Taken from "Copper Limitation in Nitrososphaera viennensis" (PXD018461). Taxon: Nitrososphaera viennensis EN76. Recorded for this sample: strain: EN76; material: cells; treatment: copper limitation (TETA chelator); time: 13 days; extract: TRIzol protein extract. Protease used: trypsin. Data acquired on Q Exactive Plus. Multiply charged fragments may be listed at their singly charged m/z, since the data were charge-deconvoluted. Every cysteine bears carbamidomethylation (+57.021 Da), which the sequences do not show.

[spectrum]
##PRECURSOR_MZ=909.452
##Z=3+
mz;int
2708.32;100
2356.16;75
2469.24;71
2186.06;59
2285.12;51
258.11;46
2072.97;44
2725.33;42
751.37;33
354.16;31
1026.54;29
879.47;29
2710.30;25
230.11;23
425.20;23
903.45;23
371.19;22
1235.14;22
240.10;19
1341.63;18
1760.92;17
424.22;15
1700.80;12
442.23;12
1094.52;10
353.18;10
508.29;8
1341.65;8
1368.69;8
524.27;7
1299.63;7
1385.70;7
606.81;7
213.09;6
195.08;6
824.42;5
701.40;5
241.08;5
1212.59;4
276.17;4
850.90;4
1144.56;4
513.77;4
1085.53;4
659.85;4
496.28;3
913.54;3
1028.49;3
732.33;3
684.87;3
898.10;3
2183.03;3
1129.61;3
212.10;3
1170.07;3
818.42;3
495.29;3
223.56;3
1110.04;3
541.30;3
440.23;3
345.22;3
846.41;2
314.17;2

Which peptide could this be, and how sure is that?
QELAVISREPFDEGEFKNEYGIR
Confidence in the match: 0.99

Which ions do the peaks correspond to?
230.11	a2+
240.10	b2-H2O+
241.08	b2-NH3+
258.11	b2+
276.17	internal FK
314.17	internal ELA
345.22	y3+
353.18	b3-H2O+
354.16	b3-NH3+
371.19	b3+
424.22	b4-H2O+
425.20	b4-NH3+
440.23	y7++
442.23	b4+
508.29	y4+
513.77	y8++
524.27	b5-NH3+
541.30	b5+
606.81	y10++
751.37	y6+
850.90	b15++
879.47	y7+
903.45	precursor-H2O+++
1026.54	b9+
1028.49	y17-NH3++
1110.04	b19++
1170.07	y20-NH3++
1212.59	y10+
1235.14	y21++
1299.63	y22++
1341.65	y11+
1368.69	b12-NH3+
1385.70	b12+
1700.80	b15+
2072.97	y17+
2186.06	y18+
2285.12	y19+
2356.16	y20+
2469.24	y21+

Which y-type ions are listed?
y3, y4, y6, y7, y8, y10, y11, y17, y18, y19, y20, y21 and y22.